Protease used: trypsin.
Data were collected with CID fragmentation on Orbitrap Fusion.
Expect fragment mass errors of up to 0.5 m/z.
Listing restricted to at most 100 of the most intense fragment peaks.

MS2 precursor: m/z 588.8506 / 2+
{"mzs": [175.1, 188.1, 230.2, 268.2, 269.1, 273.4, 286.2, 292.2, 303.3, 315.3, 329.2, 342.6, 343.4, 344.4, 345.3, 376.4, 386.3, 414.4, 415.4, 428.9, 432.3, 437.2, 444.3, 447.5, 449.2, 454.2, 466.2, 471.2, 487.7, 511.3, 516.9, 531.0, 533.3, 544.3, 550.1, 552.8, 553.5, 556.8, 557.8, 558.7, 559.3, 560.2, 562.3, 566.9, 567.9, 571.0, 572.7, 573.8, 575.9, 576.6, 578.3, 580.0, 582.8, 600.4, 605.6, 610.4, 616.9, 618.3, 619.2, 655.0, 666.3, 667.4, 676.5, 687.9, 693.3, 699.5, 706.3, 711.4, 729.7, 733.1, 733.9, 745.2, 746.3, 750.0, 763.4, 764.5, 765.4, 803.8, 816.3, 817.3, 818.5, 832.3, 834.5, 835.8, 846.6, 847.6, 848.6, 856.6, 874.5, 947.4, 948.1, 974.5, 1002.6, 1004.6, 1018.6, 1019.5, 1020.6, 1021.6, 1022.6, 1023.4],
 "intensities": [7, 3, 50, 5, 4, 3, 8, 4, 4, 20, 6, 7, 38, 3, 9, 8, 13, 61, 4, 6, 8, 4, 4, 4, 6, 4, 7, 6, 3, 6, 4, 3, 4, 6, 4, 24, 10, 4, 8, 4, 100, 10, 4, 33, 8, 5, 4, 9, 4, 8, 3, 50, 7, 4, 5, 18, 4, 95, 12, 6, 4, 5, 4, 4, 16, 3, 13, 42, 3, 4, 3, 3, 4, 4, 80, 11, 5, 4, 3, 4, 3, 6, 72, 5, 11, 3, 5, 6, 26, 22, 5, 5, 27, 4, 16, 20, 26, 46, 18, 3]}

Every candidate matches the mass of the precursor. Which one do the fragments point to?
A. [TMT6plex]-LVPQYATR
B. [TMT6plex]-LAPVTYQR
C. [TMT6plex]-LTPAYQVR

B: [TMT6plex]-LAPVTYQR. Matching b and y ions: 5 for A, 14 for B and 6 for C.

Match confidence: high, 99%
Fragment ions: 763.4 [y6]; 834.5 [y7]; 414.4 [b2]; 580.0 [p-H2O++]; 711.4 [b5]; 343.4 [b1]; 1002.6 [b7]; 874.5 [b6]; 315.3 [a1]; 610.4 [b4]; 693.3 [b5-H2O]; 386.3 [a2]; 764.5 [y6 M+1]; 846.6 [a6]; 175.1 [y1]; 466.2 [y3]; 449.2 [y3-NH3]; 856.6 [b6-H2O]; 511.3 [b3]; 303.3 [y2]; 666.3 [y5]; 415.4 [b2 M+1]